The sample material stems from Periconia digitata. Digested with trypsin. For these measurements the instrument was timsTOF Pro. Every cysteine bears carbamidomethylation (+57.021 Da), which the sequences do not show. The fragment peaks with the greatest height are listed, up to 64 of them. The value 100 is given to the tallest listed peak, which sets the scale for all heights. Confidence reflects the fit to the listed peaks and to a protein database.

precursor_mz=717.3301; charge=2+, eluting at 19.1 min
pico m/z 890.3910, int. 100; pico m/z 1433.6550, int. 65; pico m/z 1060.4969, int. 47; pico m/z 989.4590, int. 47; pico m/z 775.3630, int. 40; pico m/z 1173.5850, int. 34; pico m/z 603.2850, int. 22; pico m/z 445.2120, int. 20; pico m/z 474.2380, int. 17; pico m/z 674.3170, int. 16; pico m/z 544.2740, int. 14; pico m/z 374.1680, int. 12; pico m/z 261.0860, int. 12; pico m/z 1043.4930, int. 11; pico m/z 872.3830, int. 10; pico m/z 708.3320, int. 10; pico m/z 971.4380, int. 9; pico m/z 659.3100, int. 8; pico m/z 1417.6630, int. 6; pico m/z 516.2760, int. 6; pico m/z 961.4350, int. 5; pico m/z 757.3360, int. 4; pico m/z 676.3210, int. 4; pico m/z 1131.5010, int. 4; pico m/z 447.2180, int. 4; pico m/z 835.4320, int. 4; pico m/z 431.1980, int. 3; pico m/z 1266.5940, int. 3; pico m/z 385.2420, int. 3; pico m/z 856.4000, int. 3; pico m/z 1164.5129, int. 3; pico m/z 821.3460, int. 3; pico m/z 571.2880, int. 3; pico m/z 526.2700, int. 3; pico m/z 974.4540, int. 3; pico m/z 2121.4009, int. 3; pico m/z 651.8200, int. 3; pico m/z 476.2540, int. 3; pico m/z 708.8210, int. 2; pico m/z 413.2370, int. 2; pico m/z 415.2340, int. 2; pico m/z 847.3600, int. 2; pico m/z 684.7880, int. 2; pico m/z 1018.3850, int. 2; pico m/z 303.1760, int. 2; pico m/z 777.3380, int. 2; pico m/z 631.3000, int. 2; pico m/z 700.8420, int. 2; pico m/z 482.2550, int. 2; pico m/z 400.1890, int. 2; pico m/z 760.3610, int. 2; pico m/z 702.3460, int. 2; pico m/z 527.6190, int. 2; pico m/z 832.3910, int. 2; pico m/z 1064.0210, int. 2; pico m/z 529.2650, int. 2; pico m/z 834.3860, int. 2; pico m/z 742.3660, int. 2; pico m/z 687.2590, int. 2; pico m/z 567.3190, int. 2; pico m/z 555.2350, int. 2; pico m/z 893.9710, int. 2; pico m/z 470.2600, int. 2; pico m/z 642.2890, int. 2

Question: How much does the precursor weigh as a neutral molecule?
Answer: 1432.646 Da = 2 × (m/z − 1.00728).

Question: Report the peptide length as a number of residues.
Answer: Peptide length = 13 residues.

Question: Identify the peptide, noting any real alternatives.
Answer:
* MEIAVDTAEGNQR: 0.99

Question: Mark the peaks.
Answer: 890.3910: y8, 1433.6550: precursor, 1060.4969: y10, 989.4590: y9, 775.3630: y7, 1173.5850: y11, 603.2850: y5, 445.2120: b4, 474.2380: y4, 674.3170: y6, 544.2740: b5, 374.1680: b3, 261.0860: b2, 1043.4930: y10-NH3, 872.3830: y8-H2O, 708.3320: precursor-H2O 2+, 971.4380: y9-H2O, 659.3100: b6, 1131.5010: b11, 526.2700: b5-H2O, 651.8200: y12 2+, 708.8210: precursor-NH3 2+, 413.2370: internal EIAV, 303.1760: y2, 400.1890: y3-NH3, 760.3610: b7